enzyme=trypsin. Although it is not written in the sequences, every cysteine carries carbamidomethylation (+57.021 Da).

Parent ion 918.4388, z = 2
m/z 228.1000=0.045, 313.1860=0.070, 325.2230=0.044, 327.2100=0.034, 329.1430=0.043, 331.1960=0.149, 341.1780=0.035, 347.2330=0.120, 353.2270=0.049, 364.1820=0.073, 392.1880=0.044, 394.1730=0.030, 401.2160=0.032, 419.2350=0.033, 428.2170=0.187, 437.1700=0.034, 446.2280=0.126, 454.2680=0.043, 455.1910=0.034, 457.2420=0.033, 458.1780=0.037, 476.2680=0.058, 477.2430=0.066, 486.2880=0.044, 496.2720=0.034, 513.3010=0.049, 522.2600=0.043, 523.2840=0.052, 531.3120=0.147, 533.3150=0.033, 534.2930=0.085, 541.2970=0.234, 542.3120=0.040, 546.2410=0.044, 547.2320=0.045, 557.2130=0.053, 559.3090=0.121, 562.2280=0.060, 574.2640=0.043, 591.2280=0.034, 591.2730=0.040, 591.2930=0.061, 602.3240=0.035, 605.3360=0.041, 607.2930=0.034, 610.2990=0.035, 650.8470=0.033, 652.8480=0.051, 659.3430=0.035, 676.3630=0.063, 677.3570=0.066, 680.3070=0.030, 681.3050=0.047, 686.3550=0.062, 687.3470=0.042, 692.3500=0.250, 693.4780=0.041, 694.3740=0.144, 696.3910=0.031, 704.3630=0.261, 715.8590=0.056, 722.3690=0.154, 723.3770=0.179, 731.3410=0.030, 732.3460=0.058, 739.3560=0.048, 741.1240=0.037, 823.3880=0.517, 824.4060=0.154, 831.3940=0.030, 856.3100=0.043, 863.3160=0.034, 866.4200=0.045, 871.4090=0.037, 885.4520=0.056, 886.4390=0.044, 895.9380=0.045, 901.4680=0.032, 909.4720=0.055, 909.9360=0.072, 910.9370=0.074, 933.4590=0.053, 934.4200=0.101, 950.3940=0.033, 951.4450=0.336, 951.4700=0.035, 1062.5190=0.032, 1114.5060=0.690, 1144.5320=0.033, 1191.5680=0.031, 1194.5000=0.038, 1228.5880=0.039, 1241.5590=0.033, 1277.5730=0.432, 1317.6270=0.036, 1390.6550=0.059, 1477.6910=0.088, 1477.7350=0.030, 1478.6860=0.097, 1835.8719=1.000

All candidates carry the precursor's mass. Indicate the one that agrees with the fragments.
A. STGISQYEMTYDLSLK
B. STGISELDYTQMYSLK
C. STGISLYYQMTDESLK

C (STGISLYYQMTDESLK).

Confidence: confident
Annotated peaks:
- 1835.8719: parent
- 1114.5060: y9
- 823.3880: y7
- 1277.5730: y10
- 951.4450: y8
- 704.3630: b7-H2O
- 692.3500: y6
- 541.2970: b6-H2O
- 428.2170: b5-H2O
- 722.3690: b7
- 824.4060: y14++
- 531.3120: a6
- 694.3740: a7
- 446.2280: b5
- 559.3090: b6
- 347.2330: y3
- 934.4200: y8-NH3
- 1478.6860: y12 iso1
- 1477.6910: y12
- 909.9360: parent-NH3++
- 591.2930: y5
- 1390.6550: y11
- 476.2680: y4
- 885.4520: b8
- 739.3560: y12++
- 866.4200: y15-NH3++
- 228.1000: b3-H2O
- 574.2640: y5-NH3
- 341.1780: b4-H2O
- 455.1910: internal YYQ
- 1144.5320: b10